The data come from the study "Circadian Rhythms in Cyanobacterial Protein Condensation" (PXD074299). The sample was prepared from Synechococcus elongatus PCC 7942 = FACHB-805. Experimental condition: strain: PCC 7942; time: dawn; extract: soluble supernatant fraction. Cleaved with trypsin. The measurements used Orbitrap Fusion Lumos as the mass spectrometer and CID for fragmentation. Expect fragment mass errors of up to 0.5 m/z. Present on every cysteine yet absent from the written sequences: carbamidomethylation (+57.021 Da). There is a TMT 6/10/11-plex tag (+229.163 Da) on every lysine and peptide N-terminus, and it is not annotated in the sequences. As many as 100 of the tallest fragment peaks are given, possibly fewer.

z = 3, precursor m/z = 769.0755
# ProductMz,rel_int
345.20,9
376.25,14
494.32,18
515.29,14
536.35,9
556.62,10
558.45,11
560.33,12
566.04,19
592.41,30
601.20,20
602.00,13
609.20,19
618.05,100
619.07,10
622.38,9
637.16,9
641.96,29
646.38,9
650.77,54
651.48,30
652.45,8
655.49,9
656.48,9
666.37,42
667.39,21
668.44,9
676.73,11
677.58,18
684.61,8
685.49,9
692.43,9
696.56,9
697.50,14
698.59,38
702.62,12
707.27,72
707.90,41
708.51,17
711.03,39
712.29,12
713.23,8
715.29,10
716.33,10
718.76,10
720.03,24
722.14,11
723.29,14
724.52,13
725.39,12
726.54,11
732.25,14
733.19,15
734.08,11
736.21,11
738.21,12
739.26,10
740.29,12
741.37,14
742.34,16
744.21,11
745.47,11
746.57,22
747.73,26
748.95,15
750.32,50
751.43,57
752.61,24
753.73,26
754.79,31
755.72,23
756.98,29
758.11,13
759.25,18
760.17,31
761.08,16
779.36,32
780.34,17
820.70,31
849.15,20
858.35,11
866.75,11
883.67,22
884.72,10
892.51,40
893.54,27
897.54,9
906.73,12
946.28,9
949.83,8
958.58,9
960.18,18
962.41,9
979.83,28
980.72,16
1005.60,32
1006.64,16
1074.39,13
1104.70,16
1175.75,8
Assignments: y4 at 494.32; y5 +D at 609.20; y6 +G at 666.37; y7 +I at 779.36; y8 +I at 892.51; y9 +L at 1005.60; y10 +V at 1104.70; y11 +A at 1175.75; y14^2+ +GH(+15.99)T at 744.21; b8^2+ at 566.04; b10^2+ +AV at 650.77; b11^2+ +L at 707.27; b13^2+ +II at 820.70; b14^2+ +G at 849.15; b15^2+ +D at 906.73; b11-18^2+ at 698.59; y6 iso1 at 667.39; y7 iso1 at 780.34; y8 iso1 at 893.54; y9 iso1 at 1006.64
Proposed peptide: QFQDAGH(+15.99)TAVLIIGDFTAR 75%; anything else 25%